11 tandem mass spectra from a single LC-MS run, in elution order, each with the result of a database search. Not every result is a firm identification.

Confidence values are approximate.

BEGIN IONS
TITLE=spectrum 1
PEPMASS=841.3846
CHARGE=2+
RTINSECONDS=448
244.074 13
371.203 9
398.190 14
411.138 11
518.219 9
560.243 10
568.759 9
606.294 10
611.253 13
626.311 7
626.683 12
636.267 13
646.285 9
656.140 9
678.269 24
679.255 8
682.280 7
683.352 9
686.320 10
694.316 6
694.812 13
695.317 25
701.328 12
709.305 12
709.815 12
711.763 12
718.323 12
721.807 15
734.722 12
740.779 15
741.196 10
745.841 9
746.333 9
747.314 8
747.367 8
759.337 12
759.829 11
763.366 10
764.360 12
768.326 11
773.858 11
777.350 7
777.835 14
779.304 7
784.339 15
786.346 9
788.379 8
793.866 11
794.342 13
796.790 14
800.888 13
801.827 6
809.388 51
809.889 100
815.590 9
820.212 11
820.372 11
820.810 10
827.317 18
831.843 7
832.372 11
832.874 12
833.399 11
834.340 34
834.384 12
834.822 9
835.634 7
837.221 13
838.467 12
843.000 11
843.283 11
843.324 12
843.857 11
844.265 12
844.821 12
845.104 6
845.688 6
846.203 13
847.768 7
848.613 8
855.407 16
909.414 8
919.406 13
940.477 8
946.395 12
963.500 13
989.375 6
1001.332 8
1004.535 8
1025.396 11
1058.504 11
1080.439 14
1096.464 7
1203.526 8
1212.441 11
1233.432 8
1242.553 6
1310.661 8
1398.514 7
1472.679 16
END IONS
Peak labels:
  626.311 y6+
  763.366 y7+
  1004.535 y9+
  777.350 y14++
  678.269 b6+
  919.406 b8+
  768.326 b14++
  746.333 y7-NH3+
  1096.464 b10-NH3+
  709.305 b13-NH3++
  759.337 b14-H2O++
  759.829 b14-NH3++
  809.388 p-CH4SO++
  832.372 p-H2O++
  832.874 p-NH3++
  809.889 p-CH4SO++ isotope
Interpretation: KGETM(+15.99)DLQHGSSFTK
Reliability: weak
Observed mass: 1680.755 Da

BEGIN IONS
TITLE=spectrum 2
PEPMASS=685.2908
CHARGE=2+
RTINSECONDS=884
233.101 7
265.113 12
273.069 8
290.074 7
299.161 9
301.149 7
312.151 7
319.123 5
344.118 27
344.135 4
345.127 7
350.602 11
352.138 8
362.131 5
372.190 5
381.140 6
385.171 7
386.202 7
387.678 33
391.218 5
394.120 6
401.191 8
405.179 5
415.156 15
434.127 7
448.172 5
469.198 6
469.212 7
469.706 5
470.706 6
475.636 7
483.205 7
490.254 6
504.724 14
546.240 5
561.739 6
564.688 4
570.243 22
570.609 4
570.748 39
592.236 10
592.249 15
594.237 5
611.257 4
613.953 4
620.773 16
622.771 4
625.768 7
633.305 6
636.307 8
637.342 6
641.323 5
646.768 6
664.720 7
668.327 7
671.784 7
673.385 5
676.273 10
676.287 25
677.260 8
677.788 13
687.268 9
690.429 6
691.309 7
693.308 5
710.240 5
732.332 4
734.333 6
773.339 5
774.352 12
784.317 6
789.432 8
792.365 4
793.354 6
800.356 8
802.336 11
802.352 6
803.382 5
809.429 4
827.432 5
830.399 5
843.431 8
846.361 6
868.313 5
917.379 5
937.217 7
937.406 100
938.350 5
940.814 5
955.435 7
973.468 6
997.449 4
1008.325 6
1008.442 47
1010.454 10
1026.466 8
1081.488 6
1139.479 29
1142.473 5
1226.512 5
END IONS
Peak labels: no assignments
Interpretation: unidentified
Observed mass: 1368.567 Da

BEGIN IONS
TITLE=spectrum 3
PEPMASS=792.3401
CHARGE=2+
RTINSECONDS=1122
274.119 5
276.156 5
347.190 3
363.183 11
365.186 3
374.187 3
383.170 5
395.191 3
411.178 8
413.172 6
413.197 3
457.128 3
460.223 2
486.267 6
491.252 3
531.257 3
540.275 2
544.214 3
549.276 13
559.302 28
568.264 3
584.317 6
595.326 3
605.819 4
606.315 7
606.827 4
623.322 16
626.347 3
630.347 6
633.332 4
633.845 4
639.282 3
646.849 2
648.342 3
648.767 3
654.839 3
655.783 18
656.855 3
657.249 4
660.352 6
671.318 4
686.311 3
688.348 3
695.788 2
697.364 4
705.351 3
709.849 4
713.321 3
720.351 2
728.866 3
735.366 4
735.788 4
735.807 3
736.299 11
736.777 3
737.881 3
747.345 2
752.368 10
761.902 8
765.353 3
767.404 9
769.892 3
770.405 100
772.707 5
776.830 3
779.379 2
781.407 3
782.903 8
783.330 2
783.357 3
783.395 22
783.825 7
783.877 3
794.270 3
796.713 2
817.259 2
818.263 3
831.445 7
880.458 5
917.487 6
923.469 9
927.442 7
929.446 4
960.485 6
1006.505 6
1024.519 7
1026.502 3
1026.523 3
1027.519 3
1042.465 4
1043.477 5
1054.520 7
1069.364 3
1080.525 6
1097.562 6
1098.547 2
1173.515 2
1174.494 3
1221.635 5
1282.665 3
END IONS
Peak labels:
  630.347 y5+
  767.404 y6+
  927.442 y7+
  1042.465 y8+
  1173.515 y9+
  655.783 y10++
  735.807 y11++
  274.119 b2+
  411.178 b3+
  657.249 b5+
  817.259 b6+
  1069.364 b8+
  783.330 p-H2O++
  783.825 p-NH3++
  1043.477 y8+ isotope
Interpretation: LC(+57.02)HMDC(+57.02)HDLLNR
Reliability: strong
Backbone bonds with an ion: 8 of 11 | Observed mass: 1582.666 Da | Cleavage: one end was not made by the enzyme | Residues whose order the peaks leave open: L9-R12

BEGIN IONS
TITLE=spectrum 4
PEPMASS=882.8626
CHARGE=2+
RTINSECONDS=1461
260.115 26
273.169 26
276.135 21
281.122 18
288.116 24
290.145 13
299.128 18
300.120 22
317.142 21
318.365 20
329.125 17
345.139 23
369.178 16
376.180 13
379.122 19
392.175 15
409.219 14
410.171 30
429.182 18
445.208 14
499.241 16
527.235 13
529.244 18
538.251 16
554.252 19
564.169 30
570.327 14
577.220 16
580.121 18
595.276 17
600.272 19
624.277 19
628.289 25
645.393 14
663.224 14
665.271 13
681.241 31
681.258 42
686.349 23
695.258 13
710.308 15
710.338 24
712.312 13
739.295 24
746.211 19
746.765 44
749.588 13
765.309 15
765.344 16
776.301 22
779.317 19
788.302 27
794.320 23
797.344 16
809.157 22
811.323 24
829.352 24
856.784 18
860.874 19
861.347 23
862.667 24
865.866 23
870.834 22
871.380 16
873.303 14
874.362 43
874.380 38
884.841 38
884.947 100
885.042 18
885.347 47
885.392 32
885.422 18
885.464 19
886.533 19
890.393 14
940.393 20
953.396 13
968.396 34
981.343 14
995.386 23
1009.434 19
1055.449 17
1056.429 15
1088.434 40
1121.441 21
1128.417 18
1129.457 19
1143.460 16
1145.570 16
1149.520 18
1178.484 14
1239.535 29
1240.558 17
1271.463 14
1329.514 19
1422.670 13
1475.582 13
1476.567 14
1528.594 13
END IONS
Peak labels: no assignments
Interpretation: no confident match
Observed mass: 1763.711 Da

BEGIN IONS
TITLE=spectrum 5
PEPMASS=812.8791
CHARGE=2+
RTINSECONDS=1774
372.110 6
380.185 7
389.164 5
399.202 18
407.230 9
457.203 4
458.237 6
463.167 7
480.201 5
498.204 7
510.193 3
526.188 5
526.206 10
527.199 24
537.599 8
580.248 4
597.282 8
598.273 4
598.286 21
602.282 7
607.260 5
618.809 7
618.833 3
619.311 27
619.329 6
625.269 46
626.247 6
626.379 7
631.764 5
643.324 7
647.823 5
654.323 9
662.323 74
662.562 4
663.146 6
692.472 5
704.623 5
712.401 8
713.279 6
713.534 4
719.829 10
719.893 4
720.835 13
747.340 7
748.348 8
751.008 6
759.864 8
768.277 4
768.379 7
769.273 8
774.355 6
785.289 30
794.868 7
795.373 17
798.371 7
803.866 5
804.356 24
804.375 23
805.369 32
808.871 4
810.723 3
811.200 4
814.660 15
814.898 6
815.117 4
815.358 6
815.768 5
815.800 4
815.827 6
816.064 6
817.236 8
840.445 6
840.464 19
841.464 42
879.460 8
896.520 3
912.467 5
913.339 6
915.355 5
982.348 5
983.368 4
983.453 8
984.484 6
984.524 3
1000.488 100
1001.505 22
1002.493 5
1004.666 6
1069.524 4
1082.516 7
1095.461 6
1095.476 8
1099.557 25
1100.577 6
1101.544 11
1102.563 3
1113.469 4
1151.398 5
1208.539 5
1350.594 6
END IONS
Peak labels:
  399.202 y3+
  712.401 y6+
  840.464 y8+
  1000.488 y9+
  1099.557 y10+
  618.809 y11++
  662.323 y12++
  719.829 y13++
  526.206 b4+
  625.269 b5+
  785.289 b6+
  913.339 b8+
  1113.469 b10+
  983.453 y9-NH3+
  1082.516 y10-NH3+
  607.260 b5-H2O+
  1095.461 b10-H2O+
  1208.539 b11-H2O+
  498.204 a4+
  803.866 p-H2O++
  804.375 p-NH3++
Interpretation: WDSHVC(+57.02)GASLLSHR
Reliability: very strong
Backbone bonds with an ion: 9 of 13 | Observed mass: 1623.744 Da | Cleavage: one end was not made by the enzyme | Residues whose order the peaks leave open: G7-A8, S9-L10, S12-R14

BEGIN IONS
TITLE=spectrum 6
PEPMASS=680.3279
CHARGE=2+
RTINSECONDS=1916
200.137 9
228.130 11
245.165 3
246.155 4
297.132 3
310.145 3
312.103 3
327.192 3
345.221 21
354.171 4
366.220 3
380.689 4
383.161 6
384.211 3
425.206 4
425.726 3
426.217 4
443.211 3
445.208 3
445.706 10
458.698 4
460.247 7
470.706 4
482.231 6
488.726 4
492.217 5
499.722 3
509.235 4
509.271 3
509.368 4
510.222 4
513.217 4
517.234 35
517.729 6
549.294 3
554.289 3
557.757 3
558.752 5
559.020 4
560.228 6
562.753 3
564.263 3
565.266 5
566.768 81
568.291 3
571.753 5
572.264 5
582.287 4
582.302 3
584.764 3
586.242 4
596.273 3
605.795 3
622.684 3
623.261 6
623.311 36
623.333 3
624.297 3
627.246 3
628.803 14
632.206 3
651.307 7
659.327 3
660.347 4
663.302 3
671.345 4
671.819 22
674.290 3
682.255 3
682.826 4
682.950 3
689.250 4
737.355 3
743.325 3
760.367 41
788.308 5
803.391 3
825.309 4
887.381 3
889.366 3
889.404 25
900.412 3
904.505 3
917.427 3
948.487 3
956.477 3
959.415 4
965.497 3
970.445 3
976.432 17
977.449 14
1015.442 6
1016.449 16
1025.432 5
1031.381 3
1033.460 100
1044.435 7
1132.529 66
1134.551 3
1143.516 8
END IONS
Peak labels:
  246.155 y2+
  345.221 y3+
  460.247 y4+
  623.311 y5+
  760.367 y6+
  380.689 y6++
  889.404 y7+
  445.208 y7++
  976.432 y8+
  488.726 y8++
  1033.460 y9+
  517.234 y9++
  1132.529 y10+
  566.768 y10++
  228.130 b2+
  737.355 b7+
  900.412 b8+
  1015.442 b9+
  557.757 b10++
  959.415 y8-NH3+
  582.287 b6-H2O+
  584.764 b11-NH3++
  200.137 a2+
  671.819 p-NH3++
Interpretation: NIVGSEHYDVAR
Reliability: very strong
Backbone bonds with an ion: 9 of 11 | Observed mass: 1358.641 Da | Cleavage: one end was not made by the enzyme | Residues whose order the peaks leave open: N1-I2, A11-R12

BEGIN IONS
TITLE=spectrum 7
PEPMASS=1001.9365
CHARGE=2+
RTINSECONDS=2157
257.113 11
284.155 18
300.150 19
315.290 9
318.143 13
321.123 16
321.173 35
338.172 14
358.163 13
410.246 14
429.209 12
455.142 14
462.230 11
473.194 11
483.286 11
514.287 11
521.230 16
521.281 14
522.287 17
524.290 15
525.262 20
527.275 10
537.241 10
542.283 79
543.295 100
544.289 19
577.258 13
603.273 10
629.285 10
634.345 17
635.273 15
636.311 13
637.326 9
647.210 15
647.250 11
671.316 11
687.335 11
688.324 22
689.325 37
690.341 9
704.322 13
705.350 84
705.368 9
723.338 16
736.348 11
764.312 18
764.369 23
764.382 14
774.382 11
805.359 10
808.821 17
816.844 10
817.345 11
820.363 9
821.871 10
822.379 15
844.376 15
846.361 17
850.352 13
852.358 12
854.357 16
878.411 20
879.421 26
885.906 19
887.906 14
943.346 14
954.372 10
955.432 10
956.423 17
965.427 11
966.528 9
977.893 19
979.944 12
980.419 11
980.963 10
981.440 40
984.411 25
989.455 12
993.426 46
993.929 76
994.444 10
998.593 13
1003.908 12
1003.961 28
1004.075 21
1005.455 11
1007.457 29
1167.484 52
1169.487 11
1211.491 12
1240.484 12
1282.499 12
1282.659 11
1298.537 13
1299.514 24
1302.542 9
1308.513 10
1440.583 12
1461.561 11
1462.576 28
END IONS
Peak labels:
  321.173 y3+
  521.281 y5+
  636.311 y6+
  764.382 y7+
  878.411 y8+
  1007.457 y9+
  1167.484 y10+
  1298.537 y11+
  1461.561 y12+
  816.844 y13++
  852.358 y14++
  300.150 b3+
  542.283 b5+
  705.350 b6+
  989.455 y9-H2O+
  525.262 b5-NH3+
  687.335 b6-H2O+
  688.324 b6-NH3+
  993.426 p-NH3++
  537.241 int(AK(+43.01)YM)
  817.345 y13++ isotope
  993.929 p-NH3++ isotope
Interpretation: ADLAK(+43.01)YMC(+57.02)ENQDSISSK
Reliability: strong
Backbone bonds with an ion: 11 of 16 | Observed mass: 2001.858 Da | Residues whose order the peaks leave open: A1-L3, S13-I14, S15-K17

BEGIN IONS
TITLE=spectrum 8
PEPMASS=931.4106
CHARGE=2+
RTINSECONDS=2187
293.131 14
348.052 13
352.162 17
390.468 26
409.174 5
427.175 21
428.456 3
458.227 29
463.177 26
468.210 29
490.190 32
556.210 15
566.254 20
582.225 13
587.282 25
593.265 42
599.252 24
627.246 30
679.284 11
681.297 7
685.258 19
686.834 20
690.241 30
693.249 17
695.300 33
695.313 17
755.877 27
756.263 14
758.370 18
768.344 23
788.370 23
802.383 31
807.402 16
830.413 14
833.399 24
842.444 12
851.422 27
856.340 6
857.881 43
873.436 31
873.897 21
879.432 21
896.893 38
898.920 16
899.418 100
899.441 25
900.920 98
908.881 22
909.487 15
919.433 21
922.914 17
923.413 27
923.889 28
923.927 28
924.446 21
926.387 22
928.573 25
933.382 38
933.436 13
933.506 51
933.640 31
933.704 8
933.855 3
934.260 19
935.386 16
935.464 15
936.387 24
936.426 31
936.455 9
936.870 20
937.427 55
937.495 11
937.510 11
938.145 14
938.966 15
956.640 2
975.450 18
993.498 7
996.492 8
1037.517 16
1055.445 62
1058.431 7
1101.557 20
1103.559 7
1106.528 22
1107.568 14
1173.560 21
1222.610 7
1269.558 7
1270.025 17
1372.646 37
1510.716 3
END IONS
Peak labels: no assignments
Interpretation: unassigned
Observed mass: 1860.807 Da

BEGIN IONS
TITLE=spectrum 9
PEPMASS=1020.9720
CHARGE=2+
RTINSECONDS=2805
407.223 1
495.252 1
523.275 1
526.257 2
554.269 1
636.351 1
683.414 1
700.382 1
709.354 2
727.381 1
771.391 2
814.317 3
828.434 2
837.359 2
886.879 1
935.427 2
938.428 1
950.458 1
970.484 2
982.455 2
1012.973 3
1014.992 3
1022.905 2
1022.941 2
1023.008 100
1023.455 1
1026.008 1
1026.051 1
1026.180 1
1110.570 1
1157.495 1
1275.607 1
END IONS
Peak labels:
  407.223 y3+
  1157.495 y10+
  709.354 b7-NH3+
  982.455 b10-NH3+
Interpretation: GVLVGNWTGDYQDGTAPYK
Reliability: weak
Observed mass: 2039.929 Da

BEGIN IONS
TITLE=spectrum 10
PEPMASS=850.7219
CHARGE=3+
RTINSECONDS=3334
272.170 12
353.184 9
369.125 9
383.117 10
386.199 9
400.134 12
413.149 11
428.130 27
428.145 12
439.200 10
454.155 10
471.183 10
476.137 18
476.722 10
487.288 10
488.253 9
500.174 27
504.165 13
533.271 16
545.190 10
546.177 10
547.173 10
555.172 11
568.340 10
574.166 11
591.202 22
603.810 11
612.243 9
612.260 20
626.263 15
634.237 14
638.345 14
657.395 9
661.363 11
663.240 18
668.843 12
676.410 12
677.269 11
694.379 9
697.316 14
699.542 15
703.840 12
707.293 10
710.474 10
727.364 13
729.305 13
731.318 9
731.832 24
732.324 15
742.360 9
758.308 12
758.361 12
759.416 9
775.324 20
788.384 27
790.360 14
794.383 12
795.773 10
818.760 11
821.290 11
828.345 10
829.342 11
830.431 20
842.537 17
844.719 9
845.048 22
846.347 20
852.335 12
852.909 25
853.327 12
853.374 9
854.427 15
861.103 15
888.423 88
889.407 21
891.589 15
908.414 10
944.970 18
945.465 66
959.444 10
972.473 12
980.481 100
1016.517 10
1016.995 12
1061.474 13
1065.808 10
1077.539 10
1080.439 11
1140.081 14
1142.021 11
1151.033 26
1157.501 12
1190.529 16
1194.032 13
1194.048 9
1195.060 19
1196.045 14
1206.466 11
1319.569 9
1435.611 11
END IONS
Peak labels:
  533.271 y4+
  661.363 y5+
  731.832 y13++
  788.384 y14++
  852.909 y15++
  888.423 y16++
  944.970 y17++
  980.481 y18++
  1194.048 y23++
  591.202 b6+
  775.324 b8+
  846.347 b9+
  830.431 y7-NH3+
  1142.021 y22-NH3++
  574.166 b6-NH3+
  758.308 b8-NH3+
  828.345 b9-H2O+
  829.342 b9-NH3+
  844.719 p-H2O+++
  845.048 p-NH3+++
Interpretation: YSN(-17.03)DGAALAELEEQAASADKPNFR
Reliability: very weak
Observed mass: 2549.144 Da

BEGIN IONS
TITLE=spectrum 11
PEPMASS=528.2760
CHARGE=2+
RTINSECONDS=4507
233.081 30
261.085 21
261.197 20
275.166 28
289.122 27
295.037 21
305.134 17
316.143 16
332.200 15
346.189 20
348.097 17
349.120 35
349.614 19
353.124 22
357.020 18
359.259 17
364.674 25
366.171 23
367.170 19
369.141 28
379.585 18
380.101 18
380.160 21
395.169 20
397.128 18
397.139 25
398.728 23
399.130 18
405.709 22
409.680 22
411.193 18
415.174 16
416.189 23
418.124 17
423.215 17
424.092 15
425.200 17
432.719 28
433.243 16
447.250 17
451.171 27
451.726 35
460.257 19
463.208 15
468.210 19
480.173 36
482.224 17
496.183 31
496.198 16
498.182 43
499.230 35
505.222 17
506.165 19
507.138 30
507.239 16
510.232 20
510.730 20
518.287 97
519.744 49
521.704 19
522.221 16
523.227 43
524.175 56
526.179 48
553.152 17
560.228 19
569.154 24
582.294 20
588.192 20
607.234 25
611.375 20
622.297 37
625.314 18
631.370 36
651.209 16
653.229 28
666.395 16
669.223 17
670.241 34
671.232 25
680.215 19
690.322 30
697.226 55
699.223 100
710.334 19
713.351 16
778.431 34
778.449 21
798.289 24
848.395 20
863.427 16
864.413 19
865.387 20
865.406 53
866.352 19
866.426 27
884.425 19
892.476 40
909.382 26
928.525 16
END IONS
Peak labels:
  275.166 y3+
  447.250 y5+
  518.287 y6+
  631.370 y7+
  778.431 y8+
  892.476 y9+
  261.085 b2-NH3+
Interpretation: YNFLATAGAK
Reliability: strong
Backbone bonds with an ion: 6 of 9 | Observed mass: 1054.537 Da | Cleavage: one end was not made by the enzyme | Residues whose order the peaks leave open: T6-A7, G8-K10

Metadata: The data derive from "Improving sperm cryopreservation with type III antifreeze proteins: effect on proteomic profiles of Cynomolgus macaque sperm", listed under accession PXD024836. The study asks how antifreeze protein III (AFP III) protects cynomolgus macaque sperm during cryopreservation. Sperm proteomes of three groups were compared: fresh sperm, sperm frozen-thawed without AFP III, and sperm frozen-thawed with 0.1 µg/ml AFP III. The sample: organism: Macaca fascicularis; material: sperm. Proteins were digested with trypsin. The instrument in this experiment was timsTOF Pro.